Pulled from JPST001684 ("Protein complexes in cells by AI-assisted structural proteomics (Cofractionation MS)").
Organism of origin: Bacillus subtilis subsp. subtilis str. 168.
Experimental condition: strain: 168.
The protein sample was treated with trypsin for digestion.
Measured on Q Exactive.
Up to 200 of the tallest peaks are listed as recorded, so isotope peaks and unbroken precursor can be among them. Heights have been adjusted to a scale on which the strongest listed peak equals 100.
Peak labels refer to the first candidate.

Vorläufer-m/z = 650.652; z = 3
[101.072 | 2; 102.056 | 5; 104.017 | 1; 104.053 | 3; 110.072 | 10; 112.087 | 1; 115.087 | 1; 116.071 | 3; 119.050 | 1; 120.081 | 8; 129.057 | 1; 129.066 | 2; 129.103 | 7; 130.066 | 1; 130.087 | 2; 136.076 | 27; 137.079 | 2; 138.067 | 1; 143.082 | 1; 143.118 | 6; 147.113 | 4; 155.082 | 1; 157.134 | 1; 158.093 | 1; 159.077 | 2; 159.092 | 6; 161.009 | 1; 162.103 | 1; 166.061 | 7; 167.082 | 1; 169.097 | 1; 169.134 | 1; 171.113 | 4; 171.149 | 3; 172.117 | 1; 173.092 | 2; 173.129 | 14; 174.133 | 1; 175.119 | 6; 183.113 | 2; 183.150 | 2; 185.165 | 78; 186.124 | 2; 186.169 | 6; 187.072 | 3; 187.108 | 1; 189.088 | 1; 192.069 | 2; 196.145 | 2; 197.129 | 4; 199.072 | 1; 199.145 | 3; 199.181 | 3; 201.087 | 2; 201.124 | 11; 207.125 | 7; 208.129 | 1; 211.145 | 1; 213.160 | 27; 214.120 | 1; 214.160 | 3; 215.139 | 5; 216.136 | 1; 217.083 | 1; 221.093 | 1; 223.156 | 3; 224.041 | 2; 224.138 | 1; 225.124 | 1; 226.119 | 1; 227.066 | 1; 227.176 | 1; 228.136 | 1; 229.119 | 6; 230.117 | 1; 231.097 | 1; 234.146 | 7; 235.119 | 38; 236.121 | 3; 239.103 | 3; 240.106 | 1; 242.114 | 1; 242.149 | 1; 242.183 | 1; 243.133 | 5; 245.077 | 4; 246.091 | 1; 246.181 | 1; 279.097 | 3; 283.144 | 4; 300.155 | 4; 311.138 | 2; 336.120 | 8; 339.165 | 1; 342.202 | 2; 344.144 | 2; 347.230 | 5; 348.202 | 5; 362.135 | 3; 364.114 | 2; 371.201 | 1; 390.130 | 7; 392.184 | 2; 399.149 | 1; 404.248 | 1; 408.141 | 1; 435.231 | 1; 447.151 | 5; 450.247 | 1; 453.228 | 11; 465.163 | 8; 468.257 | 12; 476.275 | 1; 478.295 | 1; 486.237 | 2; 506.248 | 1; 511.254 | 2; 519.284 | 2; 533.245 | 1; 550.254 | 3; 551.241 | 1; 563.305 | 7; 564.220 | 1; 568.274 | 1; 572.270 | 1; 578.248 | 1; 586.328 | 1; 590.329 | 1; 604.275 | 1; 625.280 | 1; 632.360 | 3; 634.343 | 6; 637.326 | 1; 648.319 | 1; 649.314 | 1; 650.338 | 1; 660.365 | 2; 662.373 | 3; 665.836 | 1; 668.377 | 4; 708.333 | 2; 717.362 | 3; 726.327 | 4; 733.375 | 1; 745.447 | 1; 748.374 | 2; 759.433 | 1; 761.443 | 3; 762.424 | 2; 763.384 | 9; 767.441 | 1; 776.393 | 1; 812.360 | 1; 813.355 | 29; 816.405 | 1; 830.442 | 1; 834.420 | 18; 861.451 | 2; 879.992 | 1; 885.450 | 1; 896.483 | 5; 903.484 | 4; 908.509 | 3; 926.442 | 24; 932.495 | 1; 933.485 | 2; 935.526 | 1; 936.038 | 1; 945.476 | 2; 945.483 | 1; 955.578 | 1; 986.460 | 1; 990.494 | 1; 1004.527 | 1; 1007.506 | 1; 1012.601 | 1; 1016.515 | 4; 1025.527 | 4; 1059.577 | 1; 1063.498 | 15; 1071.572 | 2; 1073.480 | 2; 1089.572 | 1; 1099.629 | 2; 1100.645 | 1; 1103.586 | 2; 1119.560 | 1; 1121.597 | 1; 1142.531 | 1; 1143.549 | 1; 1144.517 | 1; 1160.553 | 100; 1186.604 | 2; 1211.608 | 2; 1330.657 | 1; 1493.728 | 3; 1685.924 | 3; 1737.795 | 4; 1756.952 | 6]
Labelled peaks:
y10 1160.553
a2 185.165
int(PH) 235.119
y7 813.355
b2 213.160
imm(Y) 136.076
y8 926.442
y9 1063.498
int(IS-CO) 173.129
y3 453.228
int(IS) 201.124
imm(H) 110.072
int(DYG) 336.120
int(EDYG) 465.163
imm(F) 120.081
int(EDY-H2O) 390.130
int(PH-CO) 207.125
int(GI-CO) 143.118
int(VE) 229.119
a2 M+1 186.169
y1 175.119
int(IPH) 348.202
imm(E) 102.056
int(GI) 171.113
y6 726.327
int(ED) 245.077
y15 1737.795
int(DY) 279.097
imm(M) 104.053
y13 1493.728
int(PH) M+1 236.121
int(VED) 344.144
int(IS-H2O) 183.113
b3 342.202
int(TG) 159.077
imm(Y) M+1 137.079
int(IP-CO) 183.150
int(ED-CO) 217.083
int(EDY) 408.141
int(IP) 211.145
int(YG) 221.093
y12 1330.657
y5 625.280
int(ED-H2O) 227.066
int(IS-CO) M+1 174.133
int(ST) 189.088
int(PH-CO) M+1 208.129
y10-NH3^2 572.270
imm(R-NH3) 112.087
y11^2 637.326
y12^2 665.836
int(GI) M+1 172.117
y1-NH3 158.093
Assignment: IVEDYGIPHISTGDMFR (0.99)
PTMs: none
Calculated monoisotopic mass: 1948.9353 Da
Intensity explained: 62%
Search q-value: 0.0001
Protein match: Adenylate kinase (adk, P16304)
Protein positions: 20-36
Precursor neutral mass: 1948.934 Da
Order taken from the database: I1-V2, G13-D14, M15-F16